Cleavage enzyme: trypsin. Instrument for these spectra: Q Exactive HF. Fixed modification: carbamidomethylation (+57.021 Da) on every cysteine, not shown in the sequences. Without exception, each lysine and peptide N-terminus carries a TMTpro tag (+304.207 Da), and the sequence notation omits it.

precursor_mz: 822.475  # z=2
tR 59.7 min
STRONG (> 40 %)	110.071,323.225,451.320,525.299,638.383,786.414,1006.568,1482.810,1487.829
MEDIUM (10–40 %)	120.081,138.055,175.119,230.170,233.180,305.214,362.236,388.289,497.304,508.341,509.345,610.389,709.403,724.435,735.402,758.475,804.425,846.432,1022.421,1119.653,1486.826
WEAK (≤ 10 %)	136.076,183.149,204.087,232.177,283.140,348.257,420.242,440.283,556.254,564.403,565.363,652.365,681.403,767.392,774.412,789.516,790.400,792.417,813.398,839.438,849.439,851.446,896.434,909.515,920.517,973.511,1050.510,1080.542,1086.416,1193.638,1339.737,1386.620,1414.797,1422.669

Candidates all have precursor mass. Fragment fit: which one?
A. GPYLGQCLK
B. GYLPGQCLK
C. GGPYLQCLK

Option B: GYLPGQCLK. Matched b and y ions stand at 8 for A, 12 for B and 7 for C.

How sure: 99%
Peaks accounted for:
136.076,immonium Y
283.140,internal PGQ
305.214,tag ion
362.236,b1
451.320,y1
497.304,a2
525.299,b2
556.254,internal PGQCL
564.403,y2
610.389,a3
638.383,b3
724.435,y3
909.515,y5
920.517,b6
1006.568,y6
1080.542,b7
1119.653,y7
1193.638,b8